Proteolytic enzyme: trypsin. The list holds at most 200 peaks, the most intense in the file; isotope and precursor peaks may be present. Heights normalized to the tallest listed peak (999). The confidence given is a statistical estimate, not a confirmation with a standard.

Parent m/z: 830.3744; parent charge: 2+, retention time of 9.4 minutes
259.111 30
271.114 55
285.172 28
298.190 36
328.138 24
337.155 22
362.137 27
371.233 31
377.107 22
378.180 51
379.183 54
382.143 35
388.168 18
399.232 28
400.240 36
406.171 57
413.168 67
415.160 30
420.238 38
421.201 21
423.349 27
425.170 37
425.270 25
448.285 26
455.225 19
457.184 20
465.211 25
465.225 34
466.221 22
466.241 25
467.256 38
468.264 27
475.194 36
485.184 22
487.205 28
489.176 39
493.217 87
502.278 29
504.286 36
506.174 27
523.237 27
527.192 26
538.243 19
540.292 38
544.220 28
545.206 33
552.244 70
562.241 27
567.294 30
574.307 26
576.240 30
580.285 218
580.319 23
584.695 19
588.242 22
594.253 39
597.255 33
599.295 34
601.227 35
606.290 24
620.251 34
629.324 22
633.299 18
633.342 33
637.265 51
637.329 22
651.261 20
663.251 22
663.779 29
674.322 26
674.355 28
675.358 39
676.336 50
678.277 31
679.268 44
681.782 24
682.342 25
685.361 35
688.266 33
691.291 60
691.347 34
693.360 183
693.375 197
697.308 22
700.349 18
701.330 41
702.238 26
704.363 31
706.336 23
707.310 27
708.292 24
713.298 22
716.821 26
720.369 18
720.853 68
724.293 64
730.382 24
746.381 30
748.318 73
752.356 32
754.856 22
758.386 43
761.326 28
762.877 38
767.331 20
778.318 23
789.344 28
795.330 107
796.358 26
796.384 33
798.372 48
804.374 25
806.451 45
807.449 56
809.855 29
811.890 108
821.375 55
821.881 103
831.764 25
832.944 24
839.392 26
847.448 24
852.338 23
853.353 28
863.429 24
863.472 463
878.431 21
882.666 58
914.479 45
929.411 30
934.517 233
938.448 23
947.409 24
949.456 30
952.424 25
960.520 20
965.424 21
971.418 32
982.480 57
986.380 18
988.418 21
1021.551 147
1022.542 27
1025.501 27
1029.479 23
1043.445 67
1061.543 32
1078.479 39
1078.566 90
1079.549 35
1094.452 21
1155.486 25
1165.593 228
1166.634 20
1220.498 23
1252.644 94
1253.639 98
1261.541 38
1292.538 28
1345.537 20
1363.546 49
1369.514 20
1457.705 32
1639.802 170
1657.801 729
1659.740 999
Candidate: SPLTSMGM(+15.99)SDAFSQGK
Probability: 60%
Neutral mass: 1658.734 Da
Annotation:
mz,ion
599.295,b_6-H2O
637.329,y_6
674.322,b_7
681.782,y_13 2+
752.356,y_7
798.372,precursor-CH4SO 2+
821.375,precursor-H2O 2+
821.881,precursor-H2O 2+ isotope
839.392,y_8
1043.445,y_10
1094.452,b_11
1261.541,y_12
1345.537,y_13-NH3
1659.740,precursor